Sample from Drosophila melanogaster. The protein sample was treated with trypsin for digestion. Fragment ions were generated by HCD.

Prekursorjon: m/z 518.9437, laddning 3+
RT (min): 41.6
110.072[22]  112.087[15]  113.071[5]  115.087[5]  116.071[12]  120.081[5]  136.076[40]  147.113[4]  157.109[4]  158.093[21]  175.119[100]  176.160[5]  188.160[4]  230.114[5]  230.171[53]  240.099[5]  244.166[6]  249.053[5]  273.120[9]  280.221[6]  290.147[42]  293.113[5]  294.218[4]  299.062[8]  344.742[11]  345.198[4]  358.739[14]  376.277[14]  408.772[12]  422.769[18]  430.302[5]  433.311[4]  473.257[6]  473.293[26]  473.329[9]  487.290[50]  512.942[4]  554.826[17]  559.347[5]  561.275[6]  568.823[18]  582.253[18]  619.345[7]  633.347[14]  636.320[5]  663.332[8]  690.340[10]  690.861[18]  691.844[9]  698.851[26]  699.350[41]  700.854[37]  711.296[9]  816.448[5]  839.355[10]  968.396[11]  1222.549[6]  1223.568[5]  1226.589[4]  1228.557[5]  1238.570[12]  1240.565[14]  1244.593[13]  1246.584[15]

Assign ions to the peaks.
175.119: y1, 230.171: cleaved tag, 487.290: b4(2+), 290.147: y2, 136.076: immonium Y, 158.093: y1-NH3, 690.861: b7(2+), 582.253: y4, 422.769: b3(2+), 568.823: b5(2+), 112.087: immonium R-NH3, 358.739: b2(2+), 633.347: b6(2+), 968.396: y7, 839.355: y6, 273.120: y2-NH3, 711.296: y5, 293.113: internal EY, 157.109: y1-H2O, 294.218: b1(2+), 512.942: parent-H2O(3+)

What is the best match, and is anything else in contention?
(+229.16)-K(+229.16)Q(+0.98)QEYEDR (near certain)

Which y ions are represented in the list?
y1, y2, y4, y5, y6 and y7.

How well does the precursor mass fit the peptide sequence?
Since the calculated m/z is 518.9437, the error works out to +0.1 ppm.

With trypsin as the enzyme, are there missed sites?
The sequence shows 1: after K1.

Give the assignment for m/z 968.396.
Ion y7 is the peak at m/z 968.396: the last 7 residues (QQEYEDR), charge 1+.